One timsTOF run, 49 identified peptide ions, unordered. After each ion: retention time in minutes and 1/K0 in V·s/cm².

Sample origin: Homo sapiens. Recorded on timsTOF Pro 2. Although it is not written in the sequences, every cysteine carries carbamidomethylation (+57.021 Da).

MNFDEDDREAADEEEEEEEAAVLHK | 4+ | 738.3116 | 63.4 min | 0.998
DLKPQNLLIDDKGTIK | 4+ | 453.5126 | 61.8 min | 0.802
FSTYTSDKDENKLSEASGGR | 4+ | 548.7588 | 38.0 min | 0.873
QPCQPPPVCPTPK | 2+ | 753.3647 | 39.2 min | 1.020
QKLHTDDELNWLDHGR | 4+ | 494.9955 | 53.0 min | 0.831
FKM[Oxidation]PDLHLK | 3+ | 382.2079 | 43.3 min | 0.738
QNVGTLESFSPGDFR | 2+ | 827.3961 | 72.0 min | 1.073
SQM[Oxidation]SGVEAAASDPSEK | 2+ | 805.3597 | 31.4 min | 1.033
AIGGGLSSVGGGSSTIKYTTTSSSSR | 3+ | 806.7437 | 54.7 min | 1.106
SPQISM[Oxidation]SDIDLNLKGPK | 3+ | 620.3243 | 60.2 min | 0.925
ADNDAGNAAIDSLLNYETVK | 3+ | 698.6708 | 83.8 min | 0.979
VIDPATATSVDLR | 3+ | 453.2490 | 61.5 min | 0.828
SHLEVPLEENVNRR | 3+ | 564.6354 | 45.9 min | 0.901
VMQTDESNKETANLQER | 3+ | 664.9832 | 34.0 min | 0.884
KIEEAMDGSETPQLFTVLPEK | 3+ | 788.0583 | 78.4 min | 0.941
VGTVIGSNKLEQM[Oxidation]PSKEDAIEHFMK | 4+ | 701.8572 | 59.9 min | 0.978
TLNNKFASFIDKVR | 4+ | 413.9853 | 62.0 min | 0.787
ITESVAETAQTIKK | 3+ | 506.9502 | 41.0 min | 0.868
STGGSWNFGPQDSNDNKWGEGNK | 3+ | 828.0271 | 57.2 min | 0.926
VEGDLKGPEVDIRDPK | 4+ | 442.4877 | 47.9 min | 0.822
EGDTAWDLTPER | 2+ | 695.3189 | 59.9 min | 0.979
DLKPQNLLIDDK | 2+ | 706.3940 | 62.3 min | 1.019
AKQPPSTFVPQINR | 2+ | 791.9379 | 51.4 min | 1.053
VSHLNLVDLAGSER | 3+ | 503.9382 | 60.6 min | 0.821
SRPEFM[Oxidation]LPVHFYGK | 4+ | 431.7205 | 66.6 min | 0.808
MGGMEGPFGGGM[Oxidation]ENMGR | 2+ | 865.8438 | 59.3 min | 1.089
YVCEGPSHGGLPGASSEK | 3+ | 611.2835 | 37.3 min | 0.878
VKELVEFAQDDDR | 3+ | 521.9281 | 53.0 min | 0.845
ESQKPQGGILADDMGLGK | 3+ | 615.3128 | 59.0 min | 0.845
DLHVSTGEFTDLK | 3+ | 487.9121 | 63.0 min | 0.820
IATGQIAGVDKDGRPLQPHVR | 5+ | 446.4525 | 45.7 min | 0.811
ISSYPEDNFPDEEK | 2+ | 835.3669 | 55.0 min | 1.074
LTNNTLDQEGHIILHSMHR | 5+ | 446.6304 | 58.9 min | 0.752
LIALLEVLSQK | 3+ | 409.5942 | 94.3 min | 0.773
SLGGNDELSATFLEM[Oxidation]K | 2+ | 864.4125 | 72.9 min | 1.104
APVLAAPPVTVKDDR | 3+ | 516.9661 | 55.5 min | 0.913
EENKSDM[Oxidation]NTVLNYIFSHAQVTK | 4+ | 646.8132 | 80.4 min | 0.915
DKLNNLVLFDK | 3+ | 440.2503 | 66.3 min | 0.769
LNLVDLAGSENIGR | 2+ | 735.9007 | 76.7 min | 1.006
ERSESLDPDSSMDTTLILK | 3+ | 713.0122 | 70.4 min | 0.909
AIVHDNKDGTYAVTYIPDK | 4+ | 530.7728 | 52.8 min | 0.897
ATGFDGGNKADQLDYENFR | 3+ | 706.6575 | 58.9 min | 0.920
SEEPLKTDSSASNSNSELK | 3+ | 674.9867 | 34.9 min | 0.910
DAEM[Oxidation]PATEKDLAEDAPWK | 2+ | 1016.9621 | 60.7 min | 1.184
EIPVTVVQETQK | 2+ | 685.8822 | 55.8 min | 1.034
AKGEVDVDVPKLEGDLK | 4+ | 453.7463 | 59.1 min | 0.827
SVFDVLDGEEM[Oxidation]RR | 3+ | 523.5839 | 67.2 min | 0.842
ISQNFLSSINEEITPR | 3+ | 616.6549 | 81.7 min | 0.881
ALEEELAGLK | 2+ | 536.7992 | 61.6 min | 0.898